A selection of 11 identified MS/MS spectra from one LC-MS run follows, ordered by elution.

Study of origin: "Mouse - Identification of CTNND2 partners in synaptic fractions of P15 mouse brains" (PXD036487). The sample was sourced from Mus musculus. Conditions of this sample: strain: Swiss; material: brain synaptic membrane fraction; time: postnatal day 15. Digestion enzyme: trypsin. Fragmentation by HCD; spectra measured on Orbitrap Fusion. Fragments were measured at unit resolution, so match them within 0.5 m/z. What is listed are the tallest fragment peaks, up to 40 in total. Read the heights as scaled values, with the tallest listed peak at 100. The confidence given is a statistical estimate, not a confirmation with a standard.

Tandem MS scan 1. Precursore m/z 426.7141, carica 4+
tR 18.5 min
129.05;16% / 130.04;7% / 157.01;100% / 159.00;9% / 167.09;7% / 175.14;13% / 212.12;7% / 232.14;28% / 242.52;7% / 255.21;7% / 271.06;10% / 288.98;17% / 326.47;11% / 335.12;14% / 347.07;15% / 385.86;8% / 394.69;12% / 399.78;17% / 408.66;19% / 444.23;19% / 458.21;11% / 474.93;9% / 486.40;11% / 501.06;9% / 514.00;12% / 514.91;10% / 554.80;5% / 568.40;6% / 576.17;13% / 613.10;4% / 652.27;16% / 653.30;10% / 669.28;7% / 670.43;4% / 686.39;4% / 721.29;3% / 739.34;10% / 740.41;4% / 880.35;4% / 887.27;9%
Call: GFHSGEDSALITTAAAR, probability 90%
Assignments: y1-H2O 157.01; y1 175.14; y8²⁺ 408.66; y9²⁺ 444.23; a5 458.21; b5 486.40; b10²⁺ or y15³⁺ 501.06; y7-NH3 686.39

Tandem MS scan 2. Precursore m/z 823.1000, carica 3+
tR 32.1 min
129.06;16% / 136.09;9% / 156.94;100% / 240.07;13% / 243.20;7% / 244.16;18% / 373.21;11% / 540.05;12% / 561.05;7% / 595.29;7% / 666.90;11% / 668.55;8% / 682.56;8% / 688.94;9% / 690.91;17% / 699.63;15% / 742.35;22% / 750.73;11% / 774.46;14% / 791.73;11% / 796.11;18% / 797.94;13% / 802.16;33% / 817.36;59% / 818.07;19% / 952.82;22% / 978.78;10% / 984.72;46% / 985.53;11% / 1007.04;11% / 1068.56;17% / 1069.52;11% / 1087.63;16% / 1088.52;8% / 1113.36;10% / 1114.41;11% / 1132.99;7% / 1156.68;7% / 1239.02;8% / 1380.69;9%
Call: ELEKPM[Oxidation]QSKPQSPVIQATAGSPK, probability 90%
Assignments: y1-H2O 129.06; b2 243.20; y2 244.16; y14²⁺ 690.91; y20³⁺ 699.63; precursor-H2O³⁺ 817.36; y19²⁺ 984.72; y11 1068.56; y11 M+1 1069.52; b9 1087.63; b9 M+1 1088.52; y21²⁺ 1113.36; a10 1156.68; y14 1380.69

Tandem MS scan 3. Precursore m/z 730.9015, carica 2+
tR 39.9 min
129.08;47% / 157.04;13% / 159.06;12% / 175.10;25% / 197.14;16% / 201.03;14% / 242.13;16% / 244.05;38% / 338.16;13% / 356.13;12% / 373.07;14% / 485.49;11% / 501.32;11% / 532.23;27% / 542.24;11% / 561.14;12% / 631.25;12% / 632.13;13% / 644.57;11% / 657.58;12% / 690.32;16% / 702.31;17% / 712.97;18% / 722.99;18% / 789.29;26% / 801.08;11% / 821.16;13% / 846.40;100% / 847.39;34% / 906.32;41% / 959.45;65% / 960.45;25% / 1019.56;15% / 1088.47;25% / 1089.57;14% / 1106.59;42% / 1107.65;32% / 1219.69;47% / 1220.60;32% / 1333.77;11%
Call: KILSLSEEGSLER, probability 99%
Assignments: y1-H2O 157.04; y1 175.10; b2 242.13; b3-NH3 338.16; y9-H2O²⁺ 501.32; y5 561.14; y6 690.32; y8 906.32; y9 1019.56; y10-H2O 1088.47; y10-H2O M+1 1089.57; y10 1106.59; y10 M+1 1107.65; y11 1219.69; y11 M+1 1220.60

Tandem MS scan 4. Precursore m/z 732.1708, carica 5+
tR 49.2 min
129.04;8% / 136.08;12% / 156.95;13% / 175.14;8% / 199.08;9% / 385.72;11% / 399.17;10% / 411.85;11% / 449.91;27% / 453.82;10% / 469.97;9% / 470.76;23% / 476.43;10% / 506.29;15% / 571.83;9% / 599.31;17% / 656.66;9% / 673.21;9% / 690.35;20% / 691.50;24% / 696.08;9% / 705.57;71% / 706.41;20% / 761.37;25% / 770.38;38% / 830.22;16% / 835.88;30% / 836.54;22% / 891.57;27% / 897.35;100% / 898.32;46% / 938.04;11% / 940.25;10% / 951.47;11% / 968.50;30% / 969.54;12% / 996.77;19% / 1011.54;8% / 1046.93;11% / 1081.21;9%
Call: RLEAENGPTPSPGRSPLDSQASPGLMLHAGAATSQR, probability 90%
Assignments: a1 129.04; b2²⁺ 136.08; y1 175.14; b7²⁺ 385.72; b3 399.17; y9²⁺ 449.91; y10²⁺ 506.29; y11²⁺ 571.83; b5 599.31; y7 690.35; y14²⁺ 705.57; y8 761.37; b7 770.38; y25³⁺ 835.88; y27³⁺ 897.35; b18²⁺ 938.04; b9-NH3 951.47; b9 968.50; b9 M+1 969.54; y10 1011.54; b21²⁺ 1081.21

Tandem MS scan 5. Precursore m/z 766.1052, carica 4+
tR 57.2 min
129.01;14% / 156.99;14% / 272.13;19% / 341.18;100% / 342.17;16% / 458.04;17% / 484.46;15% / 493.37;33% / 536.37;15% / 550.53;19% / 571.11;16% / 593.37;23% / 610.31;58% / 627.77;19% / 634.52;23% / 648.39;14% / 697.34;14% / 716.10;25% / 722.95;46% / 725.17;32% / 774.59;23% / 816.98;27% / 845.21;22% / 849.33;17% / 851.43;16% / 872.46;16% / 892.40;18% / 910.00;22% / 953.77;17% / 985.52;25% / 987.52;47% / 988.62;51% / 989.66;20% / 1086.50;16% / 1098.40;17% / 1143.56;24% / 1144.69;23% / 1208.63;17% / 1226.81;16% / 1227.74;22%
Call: GSHRPDYTALSSGDMGGQTGVDFDPATPPK, probability 99%
Assignments: y1-H2O 129.01; y3 341.18; b8²⁺ 458.04; b9²⁺ 493.37; b11²⁺ or y6-NH3 593.37; y6 610.31; b14²⁺ 722.95; y7 725.17; b16²⁺ 816.98; b17²⁺ 845.21; y8 872.46; b9 985.52; y9 987.52; b20²⁺ 988.62; y10 1086.50; b10 1098.40; y11 1143.56; b24²⁺ 1226.81

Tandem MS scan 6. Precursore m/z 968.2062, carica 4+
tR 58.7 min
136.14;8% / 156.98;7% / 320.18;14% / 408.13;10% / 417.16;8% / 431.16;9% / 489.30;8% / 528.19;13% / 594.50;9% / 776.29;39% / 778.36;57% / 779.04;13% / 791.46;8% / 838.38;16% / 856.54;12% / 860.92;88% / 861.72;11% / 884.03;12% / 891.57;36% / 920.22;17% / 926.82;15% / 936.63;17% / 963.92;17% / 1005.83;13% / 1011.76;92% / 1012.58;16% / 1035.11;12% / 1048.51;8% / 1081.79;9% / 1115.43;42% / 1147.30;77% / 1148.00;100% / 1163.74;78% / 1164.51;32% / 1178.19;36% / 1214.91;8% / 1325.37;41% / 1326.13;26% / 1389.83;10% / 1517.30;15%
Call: MGNQPPGGVPGTQPLLPNSMDPTRQQGHPNMGGSMQR, probability 90%
Assignments: y1-H2O 156.98; y3-NH3 417.16; b4 431.16; y9²⁺ 489.30; b5 528.19; y21³⁺ 776.29; b9 838.38; y24³⁺ 884.03; y16²⁺ 891.57; y25³⁺ 926.82; precursor-H2O⁴⁺ 963.92; y28³⁺ 1011.76; y20²⁺ 1115.43; y33³⁺ 1147.30; y21²⁺ 1163.74; y24²⁺ 1325.37

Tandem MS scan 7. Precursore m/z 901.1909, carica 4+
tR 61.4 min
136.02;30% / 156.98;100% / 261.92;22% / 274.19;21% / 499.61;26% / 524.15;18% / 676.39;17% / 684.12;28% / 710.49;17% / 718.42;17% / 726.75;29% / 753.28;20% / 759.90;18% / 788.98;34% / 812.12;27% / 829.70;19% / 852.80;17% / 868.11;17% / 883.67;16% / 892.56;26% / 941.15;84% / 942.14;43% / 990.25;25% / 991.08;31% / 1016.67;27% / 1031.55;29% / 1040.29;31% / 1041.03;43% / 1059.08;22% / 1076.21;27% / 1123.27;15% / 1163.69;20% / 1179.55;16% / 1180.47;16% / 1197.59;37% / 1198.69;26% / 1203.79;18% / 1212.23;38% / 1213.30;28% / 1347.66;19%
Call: RPGASQAGCTSYGDTAVVPSEEKLPSSYSSLTLDK, probability 90%
Assignments: imm(Y) 136.02; y2 261.92; y6 676.39; b15²⁺ 726.75; b17²⁺ 812.12; b18-H2O²⁺ or b18-NH3²⁺ 852.80; y16²⁺ 892.56; y17²⁺ 941.15; y18²⁺ 990.25; b11 1016.67; y19²⁺ 1040.29; b12 1179.55; y11 1197.59; y11 M+1 1198.69; y23²⁺ 1212.23

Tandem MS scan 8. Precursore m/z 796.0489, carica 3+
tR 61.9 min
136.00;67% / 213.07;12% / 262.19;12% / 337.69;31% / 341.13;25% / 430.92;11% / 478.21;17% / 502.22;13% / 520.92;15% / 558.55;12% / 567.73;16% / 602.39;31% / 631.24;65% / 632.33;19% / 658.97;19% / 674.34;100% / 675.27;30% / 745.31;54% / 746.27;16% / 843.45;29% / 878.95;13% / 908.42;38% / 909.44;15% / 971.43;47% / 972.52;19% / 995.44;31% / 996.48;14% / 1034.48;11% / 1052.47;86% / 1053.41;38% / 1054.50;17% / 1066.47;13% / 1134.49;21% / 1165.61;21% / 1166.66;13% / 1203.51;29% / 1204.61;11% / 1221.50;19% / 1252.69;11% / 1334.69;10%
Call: RTLMEPDQYSLGSYAPVSESR, probability 99%
Assignments: imm(Y) 136.00; y2 262.19; y6²⁺ 337.69; y4 478.21; b4 502.22; b9²⁺ 567.73; b10-H2O²⁺ 602.39; b5 631.24; b5 M+1 632.33; b11-H2O²⁺ 658.97; y6 674.34; y6 M+1 675.27; y7 745.31; y7 M+1 746.27; b7 843.45; y8 908.42; y8 M+1 909.44; b8 971.43; b8 M+1 972.52; y9 995.44; y9 M+1 996.48; y10-H2O 1034.48; y10 1052.47; y10 M+1 1053.41; b9 1134.49; y11 1165.61; y11 M+1 1166.66; b10-H2O 1203.51; b10-H2O M+1 1204.61; b10 1221.50; y12 1252.69; b11 1334.69

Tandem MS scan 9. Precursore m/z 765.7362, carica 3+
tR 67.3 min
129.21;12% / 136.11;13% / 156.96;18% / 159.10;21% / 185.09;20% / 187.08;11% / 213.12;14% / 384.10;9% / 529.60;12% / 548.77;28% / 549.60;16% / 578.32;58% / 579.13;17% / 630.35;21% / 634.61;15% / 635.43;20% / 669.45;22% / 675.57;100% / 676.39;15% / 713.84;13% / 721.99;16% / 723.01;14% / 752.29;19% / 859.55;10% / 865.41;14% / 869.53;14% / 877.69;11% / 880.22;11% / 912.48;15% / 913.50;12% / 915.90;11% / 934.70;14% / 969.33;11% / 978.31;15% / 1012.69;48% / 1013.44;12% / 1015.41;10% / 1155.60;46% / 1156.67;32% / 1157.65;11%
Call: TGLPGNDDVATVPSGGKVPWSLK, probability 90%
Assignments: y11²⁺ 578.32; y5 630.35; y13-H2O²⁺ or y20-H2O³⁺ 669.45; y20³⁺ 675.57; y14²⁺ 713.84; b8-H2O 752.29; b9 or y17-H2O²⁺ 869.53; a10 912.48; y20²⁺ 1012.69; y11 1155.60; y11 M+1 1156.67

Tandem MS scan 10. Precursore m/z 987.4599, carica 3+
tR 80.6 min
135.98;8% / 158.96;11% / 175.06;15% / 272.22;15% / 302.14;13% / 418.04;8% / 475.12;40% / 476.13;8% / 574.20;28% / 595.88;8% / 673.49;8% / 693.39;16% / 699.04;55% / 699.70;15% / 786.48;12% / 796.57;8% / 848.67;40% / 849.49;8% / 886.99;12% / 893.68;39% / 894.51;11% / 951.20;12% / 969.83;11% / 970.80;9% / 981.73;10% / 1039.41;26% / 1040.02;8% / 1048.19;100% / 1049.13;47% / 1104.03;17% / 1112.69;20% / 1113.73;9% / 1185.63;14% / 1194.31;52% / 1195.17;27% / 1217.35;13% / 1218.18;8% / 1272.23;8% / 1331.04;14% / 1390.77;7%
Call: [Acetyl]-MEDGVYEPPDLTPEERMELENIRR, probability 90%
Assignments: imm(Y) 135.98; y1 175.06; b3 418.04; b4 475.12; b4 M+1 476.13; b5 574.20; y14³⁺ 595.88; y10²⁺ 673.49; y17³⁺ 699.04; y12²⁺ 786.48; y19³⁺ 796.57; y21³⁺ 848.67; y22³⁺ 886.99; y14²⁺ 893.68; y15²⁺ or b16²⁺ 951.20; precursor-H2O³⁺ 981.73; y17-NH3²⁺ 1040.02; y17²⁺ 1048.19; y18-NH3²⁺ or y18-H2O²⁺ 1104.03; y18²⁺ 1112.69; y19²⁺ 1194.31; y21²⁺ 1272.23

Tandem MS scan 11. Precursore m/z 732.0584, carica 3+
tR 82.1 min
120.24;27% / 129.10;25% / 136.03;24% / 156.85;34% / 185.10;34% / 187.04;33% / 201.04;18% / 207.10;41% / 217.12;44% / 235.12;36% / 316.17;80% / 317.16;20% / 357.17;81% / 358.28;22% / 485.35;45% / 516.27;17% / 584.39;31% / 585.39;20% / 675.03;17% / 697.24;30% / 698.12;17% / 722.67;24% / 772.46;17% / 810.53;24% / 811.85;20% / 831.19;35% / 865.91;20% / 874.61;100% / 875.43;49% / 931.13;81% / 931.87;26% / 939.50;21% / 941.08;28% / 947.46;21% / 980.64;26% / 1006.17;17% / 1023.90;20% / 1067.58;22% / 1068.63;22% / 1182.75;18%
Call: FSVISSEDFDQELIVKPIK, probability 99%
Assignments: y1-H2O 129.10; a2 207.10; b2-H2O 217.12; b2 235.12; b3-H2O 316.17; y3 357.17; y3 M+1 358.28; y4 485.35; b5-H2O 516.27; y5 584.39; y12²⁺ 722.67; y7 810.53; y14²⁺ 831.19; y15-NH3²⁺ or y15-H2O²⁺ 865.91; y15²⁺ 874.61; y16²⁺ 931.13; y8 939.50; y17²⁺ 980.64; y18²⁺ 1023.90; y9 1067.58; y10 1182.75